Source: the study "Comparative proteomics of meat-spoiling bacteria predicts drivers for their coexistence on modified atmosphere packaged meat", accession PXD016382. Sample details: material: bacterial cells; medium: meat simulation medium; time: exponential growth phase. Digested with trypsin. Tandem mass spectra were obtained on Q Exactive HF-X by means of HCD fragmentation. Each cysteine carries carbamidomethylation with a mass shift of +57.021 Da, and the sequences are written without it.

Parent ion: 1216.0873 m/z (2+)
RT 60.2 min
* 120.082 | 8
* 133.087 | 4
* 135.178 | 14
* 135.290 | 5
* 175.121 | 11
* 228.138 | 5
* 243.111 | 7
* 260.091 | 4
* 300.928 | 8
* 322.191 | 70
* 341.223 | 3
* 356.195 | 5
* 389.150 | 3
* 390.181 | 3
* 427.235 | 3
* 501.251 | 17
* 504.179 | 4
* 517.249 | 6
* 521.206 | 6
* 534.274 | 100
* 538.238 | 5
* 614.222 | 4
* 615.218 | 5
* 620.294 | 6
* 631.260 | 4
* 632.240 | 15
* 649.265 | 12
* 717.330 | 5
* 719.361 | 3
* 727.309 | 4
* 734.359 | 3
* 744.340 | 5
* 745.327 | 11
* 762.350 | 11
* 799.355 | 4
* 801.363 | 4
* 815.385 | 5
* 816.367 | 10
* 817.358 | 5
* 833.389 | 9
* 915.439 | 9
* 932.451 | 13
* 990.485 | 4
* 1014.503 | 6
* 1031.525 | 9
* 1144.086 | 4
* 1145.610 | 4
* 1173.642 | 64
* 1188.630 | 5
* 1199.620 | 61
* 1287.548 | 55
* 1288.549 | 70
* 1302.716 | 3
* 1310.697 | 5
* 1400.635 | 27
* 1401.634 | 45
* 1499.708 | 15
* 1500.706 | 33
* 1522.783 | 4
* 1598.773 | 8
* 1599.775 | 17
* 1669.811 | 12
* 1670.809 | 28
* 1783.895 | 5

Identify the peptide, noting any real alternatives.
DGSFNQIAVVLPEEMNADYYR
Confidence in the match: secure, 99%

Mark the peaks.
y10+ iso1 at 1288.549, y10+ at 1287.548, y11+ iso1 at 1401.634, y11+ at 1400.635, y3+ at 501.251, y12+ at 1499.708, b6-NH3+ at 632.240, b9+ at 932.451, b6+ at 649.265, y14+ at 1669.811, b7+ at 762.350, b7-NH3+ at 745.327, y1+ at 175.121, b8-NH3+ at 816.367, b9-NH3+ at 915.439, b10+ at 1031.525, b8+ at 833.389, y13+ at 1598.773, imm F at 120.082, b5+ at 521.206, b10-NH3+ at 1014.503, b8-H2O+ at 815.385, internal-NQI at 356.195, b7-H2O+ at 744.340, y6+ at 801.363, b5-NH3+ at 504.179, b3+ at 260.091, b6-H2O+ at 631.260, internal-FNQ at 390.181, b4-H2O+ at 389.150, internal-NQIA at 427.235, a7+ at 734.359

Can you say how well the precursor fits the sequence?
Calc. m/z 1216.0654, error +18.0 ppm.

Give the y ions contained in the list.
y1, y3, y6, y10, y11, y12, y13 and y14.

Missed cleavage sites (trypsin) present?
None were missed.

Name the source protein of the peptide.
Cellulose biosynthesis cyclic di-GMP-binding regulatory protein BcsB (RAK27_11115, A0AAW9K010, Carnobacterium maltaromaticum), residues 472 to 492.